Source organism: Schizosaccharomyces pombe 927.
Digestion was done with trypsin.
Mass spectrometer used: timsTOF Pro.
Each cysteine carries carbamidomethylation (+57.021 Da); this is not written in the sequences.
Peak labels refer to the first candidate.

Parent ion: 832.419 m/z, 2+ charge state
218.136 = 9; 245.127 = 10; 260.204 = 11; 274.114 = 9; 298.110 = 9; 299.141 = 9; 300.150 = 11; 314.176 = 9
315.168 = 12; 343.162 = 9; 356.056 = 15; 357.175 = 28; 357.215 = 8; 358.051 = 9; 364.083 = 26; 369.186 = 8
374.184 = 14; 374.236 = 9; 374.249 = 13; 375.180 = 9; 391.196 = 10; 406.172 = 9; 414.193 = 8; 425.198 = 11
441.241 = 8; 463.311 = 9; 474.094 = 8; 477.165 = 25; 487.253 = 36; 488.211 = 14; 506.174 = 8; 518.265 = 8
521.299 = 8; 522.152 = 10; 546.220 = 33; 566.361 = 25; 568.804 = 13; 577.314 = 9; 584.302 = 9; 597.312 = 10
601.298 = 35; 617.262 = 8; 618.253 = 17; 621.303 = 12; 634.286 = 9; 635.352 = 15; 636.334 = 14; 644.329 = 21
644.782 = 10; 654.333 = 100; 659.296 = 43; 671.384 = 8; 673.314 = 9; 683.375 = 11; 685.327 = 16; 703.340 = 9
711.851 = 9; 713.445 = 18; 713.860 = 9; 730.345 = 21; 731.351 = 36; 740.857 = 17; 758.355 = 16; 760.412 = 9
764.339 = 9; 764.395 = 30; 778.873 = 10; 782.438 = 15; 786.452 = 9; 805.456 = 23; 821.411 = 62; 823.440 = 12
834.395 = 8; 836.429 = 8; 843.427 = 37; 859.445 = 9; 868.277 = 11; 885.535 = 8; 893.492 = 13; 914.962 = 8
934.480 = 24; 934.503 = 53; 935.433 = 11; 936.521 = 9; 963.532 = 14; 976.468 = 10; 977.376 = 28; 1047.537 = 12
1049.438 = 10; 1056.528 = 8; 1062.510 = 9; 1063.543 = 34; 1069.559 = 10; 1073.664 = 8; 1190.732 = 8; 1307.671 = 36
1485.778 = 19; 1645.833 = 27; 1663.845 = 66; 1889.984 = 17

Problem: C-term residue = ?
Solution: Lysine [K].

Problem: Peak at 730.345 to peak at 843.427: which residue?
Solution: Gap: 113.082 | Match: leucine or isoleucine (L/I) | Residue mass: 113.084

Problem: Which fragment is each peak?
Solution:
y3 +NLK	374.24
y4 +F	521.30
y5 +N	635.35
y6 +E	764.40
y7 +G	821.41
y8 +L	934.50
y9 +E	1063.54
y11 +PF	1307.67
y11^2	654.33
y12^2 +D	711.85
b4	357.18
b6 +PF	601.30
b7 +E	730.35
b8 +L	843.43
y3-NH3	357.22
y12-NH3^2	703.34
y13-H2O^2	731.35
prec	1663.85
int(PFEL)	487.25

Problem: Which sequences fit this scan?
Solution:
1) LAGDPFELGENFNLK - confident, 99%